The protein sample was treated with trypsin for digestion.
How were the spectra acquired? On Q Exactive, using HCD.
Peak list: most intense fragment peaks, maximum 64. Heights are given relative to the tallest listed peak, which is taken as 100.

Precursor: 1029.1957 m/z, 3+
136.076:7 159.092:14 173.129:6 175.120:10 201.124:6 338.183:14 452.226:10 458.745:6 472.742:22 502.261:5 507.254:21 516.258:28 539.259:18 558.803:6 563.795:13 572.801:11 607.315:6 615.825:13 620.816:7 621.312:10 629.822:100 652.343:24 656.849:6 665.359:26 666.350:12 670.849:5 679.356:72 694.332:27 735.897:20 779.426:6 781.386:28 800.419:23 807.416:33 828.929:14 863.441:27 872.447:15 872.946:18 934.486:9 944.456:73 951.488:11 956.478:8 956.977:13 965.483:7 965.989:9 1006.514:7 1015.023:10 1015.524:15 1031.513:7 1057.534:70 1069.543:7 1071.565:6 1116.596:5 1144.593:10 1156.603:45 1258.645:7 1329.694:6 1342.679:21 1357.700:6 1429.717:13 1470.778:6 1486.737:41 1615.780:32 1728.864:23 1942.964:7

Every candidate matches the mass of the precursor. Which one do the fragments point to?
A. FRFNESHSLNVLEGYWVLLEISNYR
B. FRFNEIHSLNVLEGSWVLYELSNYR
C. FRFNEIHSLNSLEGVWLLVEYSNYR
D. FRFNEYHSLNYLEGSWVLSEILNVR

B, sequence FRFNEIHSLNVLEGSWVLYELSNYR. Matching the b and y ions to the spectrum gives 7 for A, 32 for B, 19 for C and 2 for D.

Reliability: 0.99
Assigned peaks:
b10++: 629.822
b11++: 679.356
y8: 1057.534
y9: 1156.603
y12: 1486.737
b6: 807.416
y13: 1615.780
b8++: 516.258
y6: 781.386
b15-H2O++: 863.441
b5: 694.332
y5: 652.343
y14: 1728.864
b13++: 800.419
b7++: 472.742
y10: 1342.679
b8-H2O++: 507.254
b12++: 735.897
b15++ 13C: 872.946
y4: 539.259
b17++ 13C: 1015.524
b15++: 872.447
b14++: 828.929
immonium W: 159.092
y2: 338.183
b9-H2O++: 563.795
y11: 1429.717
b16-NH3++: 956.977
b9++: 572.801
y1: 175.120
b9: 1144.593
b10-NH3++: 621.312
b17++: 1015.023
y3: 452.226
b16++ 13C: 965.989
b16-H2O++: 956.478
b8: 1031.513
b17-NH3++: 1006.514
b10: 1258.645
b10-H2O++: 620.816
b16++: 965.483
immonium Y: 136.076
internal-SL: 201.124
a6: 779.426
b11: 1357.700
b12: 1470.778
b18++: 1071.565
internal-SL-CO: 173.129
b11-NH3++: 670.849
a9: 1116.596